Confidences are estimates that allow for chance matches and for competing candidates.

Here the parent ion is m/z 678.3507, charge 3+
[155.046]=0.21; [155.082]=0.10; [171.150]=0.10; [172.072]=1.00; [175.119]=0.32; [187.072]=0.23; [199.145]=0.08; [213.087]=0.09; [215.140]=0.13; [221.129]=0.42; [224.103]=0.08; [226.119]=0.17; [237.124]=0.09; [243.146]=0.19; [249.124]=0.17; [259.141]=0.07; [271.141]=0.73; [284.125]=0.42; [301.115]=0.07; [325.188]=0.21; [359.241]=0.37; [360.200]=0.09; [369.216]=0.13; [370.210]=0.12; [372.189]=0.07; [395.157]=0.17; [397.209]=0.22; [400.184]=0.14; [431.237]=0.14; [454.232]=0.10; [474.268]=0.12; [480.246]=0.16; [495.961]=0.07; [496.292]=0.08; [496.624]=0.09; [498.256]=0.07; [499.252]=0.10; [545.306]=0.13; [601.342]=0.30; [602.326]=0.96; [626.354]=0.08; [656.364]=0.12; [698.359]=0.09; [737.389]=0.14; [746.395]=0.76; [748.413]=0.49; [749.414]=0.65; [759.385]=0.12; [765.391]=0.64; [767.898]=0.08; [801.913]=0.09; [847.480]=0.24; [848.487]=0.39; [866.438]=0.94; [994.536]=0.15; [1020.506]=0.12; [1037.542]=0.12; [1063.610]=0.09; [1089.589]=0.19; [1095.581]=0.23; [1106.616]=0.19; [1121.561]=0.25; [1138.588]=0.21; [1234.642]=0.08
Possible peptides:
1) GNVVEPGEITK[Carbamyl]TYGADALR (high)
Modified residues: carbamylation on K11
Monoisotopic mass: 2032.0225 Da
Mass error: +3.8 ppm
Share of listed intensity explained: 54%
Bonds covered: 13 of 18
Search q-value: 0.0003
Observed mass: 2032.030 Da
Residues the ladder does not order: G1-N2, P6-I9, A17-L18
Matched peaks:
175.12 → y1
359.24 → y3
474.27 → y4
545.31 → y5
602.33 → y6
765.39 → y7
866.44 → y8
1037.54 → y9
1138.59 → y10
767.90 → y14²⁺
172.07 → b2
271.14 → b3
370.21 → b4
499.25 → b5
1020.51 → y9-NH3
1121.56 → y10-NH3
1234.64 → y11-NH3
759.39 → y14-NH3²⁺
155.05 → b2-NH3
243.15 → a3
155.08 → int(PG)
171.15 → int(VV-CO)
187.07 → int(GE)
199.15 → int(VV)
215.14 → int(IT)
284.13 → int(EPG)
397.21 → int(PGEI)
498.26 → int(PGEIT)

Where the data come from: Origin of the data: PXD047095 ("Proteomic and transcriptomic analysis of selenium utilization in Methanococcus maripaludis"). The analysed material came from Methanococcus maripaludis. Conditions of this sample: strain: JJ (DSM 2067); genome: CP026606; material: cells; medium: McSe medium. Peptides were produced with trypsin as the protease. Which instrument and fragmentation? Q Exactive and HCD.